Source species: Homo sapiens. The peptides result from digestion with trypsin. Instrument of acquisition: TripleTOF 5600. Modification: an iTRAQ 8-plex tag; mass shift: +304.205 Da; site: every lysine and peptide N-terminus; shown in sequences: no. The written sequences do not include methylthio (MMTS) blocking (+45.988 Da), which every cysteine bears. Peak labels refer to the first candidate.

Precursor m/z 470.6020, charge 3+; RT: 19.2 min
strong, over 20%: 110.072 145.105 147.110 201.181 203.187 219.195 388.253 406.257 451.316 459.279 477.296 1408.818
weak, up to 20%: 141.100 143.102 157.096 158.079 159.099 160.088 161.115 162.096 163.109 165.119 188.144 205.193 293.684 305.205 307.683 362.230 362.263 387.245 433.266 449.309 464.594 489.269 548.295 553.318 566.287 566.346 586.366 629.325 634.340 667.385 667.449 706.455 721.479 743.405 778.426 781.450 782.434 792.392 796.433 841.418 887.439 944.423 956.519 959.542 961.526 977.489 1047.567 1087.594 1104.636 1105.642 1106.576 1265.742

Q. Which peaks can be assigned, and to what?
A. 451.32: y1 +K, 566.35: y2 +D, 667.39: y3 +T, 796.43: y4 +E, 406.26: b1 +T, 477.30: b2 +A, 307.68: b3++ +H, 743.41: b4 +E, 778.43: y4-H2O, 459.28: b2-H2O, 449.31: a2, 586.37: a3, 464.59: p-H2O+++, 110.07: imm H

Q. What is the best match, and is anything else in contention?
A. {"TAHETDK": 0.99}

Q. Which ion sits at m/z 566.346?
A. The ion y2 gives the peak at m/z 566.346; it corresponds to the last 2 residues (DK), charge 1+.

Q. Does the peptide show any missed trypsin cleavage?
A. Zero.

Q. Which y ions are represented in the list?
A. y1, y2, y3 and y4.